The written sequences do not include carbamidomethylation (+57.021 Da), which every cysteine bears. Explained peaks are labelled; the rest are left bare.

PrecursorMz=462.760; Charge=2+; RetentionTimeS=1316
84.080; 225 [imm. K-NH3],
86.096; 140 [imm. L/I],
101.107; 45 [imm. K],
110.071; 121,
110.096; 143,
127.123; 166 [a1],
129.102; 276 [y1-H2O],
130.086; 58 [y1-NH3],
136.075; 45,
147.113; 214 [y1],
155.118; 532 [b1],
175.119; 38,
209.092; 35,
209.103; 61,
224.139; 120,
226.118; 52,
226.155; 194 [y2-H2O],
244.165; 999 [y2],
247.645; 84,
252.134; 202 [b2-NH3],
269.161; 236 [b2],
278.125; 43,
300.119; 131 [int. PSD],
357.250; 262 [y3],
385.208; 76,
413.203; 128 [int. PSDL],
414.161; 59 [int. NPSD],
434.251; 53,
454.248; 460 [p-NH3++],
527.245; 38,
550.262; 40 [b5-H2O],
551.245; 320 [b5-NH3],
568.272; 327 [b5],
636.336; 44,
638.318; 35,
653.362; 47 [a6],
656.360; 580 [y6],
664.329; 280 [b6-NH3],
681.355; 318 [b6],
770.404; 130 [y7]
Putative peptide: [Delta:H(2)C(2)]-KNPSDLPK
Match confidence: high, 90%
Modifications: an acetaldehyde adduct on the N-terminus
Monoisotopic mass: 923.5076 Da
Intensity explained: 87%
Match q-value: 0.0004
Observed mass: 923.505 Da

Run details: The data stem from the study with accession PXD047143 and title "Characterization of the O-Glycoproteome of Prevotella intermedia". Species of origin: Prevotella intermedia ATCC 25611 = DSM 20706. Sample details: strain: ATCC 25611. The protein sample was treated with trypsin for digestion. The instrument used was Orbitrap Fusion Lumos.